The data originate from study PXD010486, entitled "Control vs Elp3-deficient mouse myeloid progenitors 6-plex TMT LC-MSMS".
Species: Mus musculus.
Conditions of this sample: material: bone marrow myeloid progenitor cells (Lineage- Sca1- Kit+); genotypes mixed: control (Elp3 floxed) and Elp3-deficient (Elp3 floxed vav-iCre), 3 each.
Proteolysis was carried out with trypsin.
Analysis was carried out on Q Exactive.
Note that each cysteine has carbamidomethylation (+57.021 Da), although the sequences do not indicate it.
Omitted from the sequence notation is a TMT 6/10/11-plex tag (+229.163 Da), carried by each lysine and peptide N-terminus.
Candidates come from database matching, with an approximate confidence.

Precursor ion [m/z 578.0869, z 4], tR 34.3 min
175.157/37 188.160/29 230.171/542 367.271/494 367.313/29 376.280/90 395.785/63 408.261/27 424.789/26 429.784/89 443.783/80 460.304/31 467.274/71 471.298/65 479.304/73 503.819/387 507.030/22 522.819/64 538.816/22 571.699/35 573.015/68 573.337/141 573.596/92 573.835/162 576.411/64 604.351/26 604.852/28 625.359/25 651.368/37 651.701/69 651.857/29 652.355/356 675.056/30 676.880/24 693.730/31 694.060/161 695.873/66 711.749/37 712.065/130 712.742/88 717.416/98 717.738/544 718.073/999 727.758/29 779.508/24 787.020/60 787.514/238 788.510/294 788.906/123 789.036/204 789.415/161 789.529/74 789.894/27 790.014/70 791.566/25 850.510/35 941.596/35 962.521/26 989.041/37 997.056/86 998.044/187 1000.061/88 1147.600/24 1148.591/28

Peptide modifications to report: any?
No, nothing to report.

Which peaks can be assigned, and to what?
intact tag at 230.171, y2++ at 367.271, y5++ at 503.819, b11++ at 652.355, precursor-NH3++++ at 573.835, b14++ isotope at 789.415, b14++ at 788.906, precursor-H2O++++ at 573.596, y1 at 376.280, b6++ at 443.783, b7++ at 479.304, b12++ at 695.873, b8++ at 522.819, y4++ at 460.304, y15+++ at 675.056, y7++ at 604.852, b5++ at 408.261, y3++ at 424.789, y9++ at 676.880

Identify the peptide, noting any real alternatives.
#1 GGKGGAASGSDSADKK, 0.99